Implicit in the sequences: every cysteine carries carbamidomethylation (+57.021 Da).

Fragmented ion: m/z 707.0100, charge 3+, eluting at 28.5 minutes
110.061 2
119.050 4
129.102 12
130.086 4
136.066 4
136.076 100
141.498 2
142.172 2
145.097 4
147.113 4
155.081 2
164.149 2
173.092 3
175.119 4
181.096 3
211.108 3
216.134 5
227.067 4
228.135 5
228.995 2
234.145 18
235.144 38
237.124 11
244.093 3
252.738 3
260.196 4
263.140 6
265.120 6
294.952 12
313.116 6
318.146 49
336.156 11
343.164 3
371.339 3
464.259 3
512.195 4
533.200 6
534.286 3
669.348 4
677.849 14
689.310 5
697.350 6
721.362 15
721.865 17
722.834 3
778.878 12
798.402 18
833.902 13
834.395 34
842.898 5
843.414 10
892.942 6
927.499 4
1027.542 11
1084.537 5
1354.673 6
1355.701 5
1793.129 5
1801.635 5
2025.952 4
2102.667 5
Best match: ATYVQDSPTETKTYNSVSK - 99%
Chemical formula: C91H143N23O35 | Source protein: Gamma-aminobutyric acid receptor subunit alpha-3 (GABRA3, P34903) | Position in protein: 436-454 | Precursor neutral mass: 2118.008 Da
Ions assigned: 129.102 = y1-H2O, 130.086 = y1-NH3, 136.076 = immonium Y, 145.097 = a2, 147.113 = y1, 155.081 = b2-H2O, 173.092 = b2, 216.134 = y2-H2O, 228.135 = int VQ, 234.145 = y2, 235.144 = int YV-CO, 237.124 = int TY-CO, 244.093 = int QD, 263.140 = int YV, 265.120 = int TY, 318.146 = b3-H2O, 336.156 = b3, 343.164 = int VQD, 534.286 = y5, 677.849 = y12 2+, 697.350 = y6, 721.362 = y13 2+, 721.865 = y13 2+ 13C, 778.878 = y14 2+, 798.402 = y7, 833.902 = y15-H2O 2+, 834.395 = y15-NH3 2+, 842.898 = y15 2+, 1027.542 = y9, 1354.673 = y12

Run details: The sample originates from Homo sapiens. Proteins were digested with trypsin. Fragmentation was carried out by HCD.